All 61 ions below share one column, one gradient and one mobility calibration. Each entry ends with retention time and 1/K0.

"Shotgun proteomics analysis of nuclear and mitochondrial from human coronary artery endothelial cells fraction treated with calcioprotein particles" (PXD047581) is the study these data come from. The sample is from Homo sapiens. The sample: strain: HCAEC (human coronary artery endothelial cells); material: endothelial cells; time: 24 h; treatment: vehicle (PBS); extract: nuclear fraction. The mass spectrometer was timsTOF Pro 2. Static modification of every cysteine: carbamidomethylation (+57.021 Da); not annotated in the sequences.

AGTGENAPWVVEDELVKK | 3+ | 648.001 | 32.7 min | 0.896
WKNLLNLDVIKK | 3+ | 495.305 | 32.7 min | 0.788
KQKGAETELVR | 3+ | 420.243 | 7.7 min | 0.779
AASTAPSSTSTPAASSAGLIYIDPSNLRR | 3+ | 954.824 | 36.0 min | 1.164
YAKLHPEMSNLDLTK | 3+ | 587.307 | 21.7 min | 0.879
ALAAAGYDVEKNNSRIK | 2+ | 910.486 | 13.5 min | 1.147
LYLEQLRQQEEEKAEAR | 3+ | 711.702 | 21.2 min | 0.955
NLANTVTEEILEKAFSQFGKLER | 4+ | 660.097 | 51.7 min | 0.886
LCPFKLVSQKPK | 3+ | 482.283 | 18.7 min | 0.792
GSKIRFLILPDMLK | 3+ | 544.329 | 41.7 min | 0.833
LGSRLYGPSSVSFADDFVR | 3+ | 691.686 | 38.2 min | 0.839
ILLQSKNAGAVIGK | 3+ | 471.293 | 19.5 min | 0.790
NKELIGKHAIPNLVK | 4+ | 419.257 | 18.0 min | 0.788
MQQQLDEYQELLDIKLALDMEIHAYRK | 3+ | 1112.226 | 49.0 min | 1.221
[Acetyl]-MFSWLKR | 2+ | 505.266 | 43.8 min | 0.844
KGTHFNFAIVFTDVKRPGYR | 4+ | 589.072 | 30.7 min | 0.839
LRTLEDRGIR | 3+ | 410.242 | 9.9 min | 0.754
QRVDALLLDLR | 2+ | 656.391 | 35.7 min | 0.985
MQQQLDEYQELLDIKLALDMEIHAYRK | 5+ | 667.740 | 48.9 min | 0.879
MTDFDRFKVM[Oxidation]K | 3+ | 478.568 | 17.0 min | 0.754
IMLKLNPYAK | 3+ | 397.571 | 25.0 min | 0.780
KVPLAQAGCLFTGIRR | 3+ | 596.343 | 29.3 min | 0.886
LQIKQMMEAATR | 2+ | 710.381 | 25.5 min | 1.014
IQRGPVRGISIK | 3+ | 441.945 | 11.8 min | 0.787
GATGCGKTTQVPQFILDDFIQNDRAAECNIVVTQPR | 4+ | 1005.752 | 46.2 min | 1.099
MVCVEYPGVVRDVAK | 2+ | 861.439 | 29.2 min | 1.121
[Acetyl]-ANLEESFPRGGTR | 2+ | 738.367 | 24.6 min | 1.003
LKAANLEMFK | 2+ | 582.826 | 23.0 min | 0.933
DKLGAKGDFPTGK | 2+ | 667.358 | 10.5 min | 0.952
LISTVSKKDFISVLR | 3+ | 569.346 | 29.7 min | 0.870
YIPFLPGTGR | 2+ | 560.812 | 37.4 min | 0.859
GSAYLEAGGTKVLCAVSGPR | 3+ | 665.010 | 29.6 min | 0.938
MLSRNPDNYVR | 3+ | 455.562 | 13.3 min | 0.788
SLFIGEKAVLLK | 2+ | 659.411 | 33.4 min | 1.022
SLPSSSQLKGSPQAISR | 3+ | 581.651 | 16.7 min | 0.809
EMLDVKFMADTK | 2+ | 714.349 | 30.7 min | 1.034
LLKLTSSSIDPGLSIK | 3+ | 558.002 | 35.4 min | 0.832
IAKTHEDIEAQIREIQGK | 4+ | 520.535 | 19.7 min | 0.835
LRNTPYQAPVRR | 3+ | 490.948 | 9.1 min | 0.820
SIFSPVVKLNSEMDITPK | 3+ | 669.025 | 41.8 min | 0.914
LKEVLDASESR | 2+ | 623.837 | 12.2 min | 0.936
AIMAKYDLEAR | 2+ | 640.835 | 18.4 min | 0.992
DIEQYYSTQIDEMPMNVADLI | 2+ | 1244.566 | 54.3 min | 1.290
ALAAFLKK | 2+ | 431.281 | 16.9 min | 0.795
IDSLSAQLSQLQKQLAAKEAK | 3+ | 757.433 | 38.8 min | 1.028
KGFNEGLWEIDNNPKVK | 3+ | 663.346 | 26.1 min | 0.918
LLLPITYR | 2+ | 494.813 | 37.6 min | 0.845
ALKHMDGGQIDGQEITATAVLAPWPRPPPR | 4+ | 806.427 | 37.1 min | 1.030
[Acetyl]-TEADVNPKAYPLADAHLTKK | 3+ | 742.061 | 24.2 min | 1.035
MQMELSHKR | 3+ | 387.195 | 8.2 min | 0.720
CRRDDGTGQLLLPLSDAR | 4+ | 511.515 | 28.6 min | 0.839
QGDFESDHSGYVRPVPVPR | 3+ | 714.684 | 21.2 min | 0.926
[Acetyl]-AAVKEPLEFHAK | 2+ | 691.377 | 22.1 min | 0.995
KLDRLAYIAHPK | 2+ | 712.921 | 12.5 min | 1.013
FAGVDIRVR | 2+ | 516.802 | 22.1 min | 0.877
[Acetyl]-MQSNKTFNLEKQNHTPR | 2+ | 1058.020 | 14.4 min | 1.170
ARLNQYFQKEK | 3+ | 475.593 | 10.3 min | 0.778
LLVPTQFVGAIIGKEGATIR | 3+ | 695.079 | 49.6 min | 0.988
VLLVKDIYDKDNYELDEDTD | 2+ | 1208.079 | 36.7 min | 1.286
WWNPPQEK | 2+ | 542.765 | 20.9 min | 0.860
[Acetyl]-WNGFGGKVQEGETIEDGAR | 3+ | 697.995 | 30.0 min | 0.925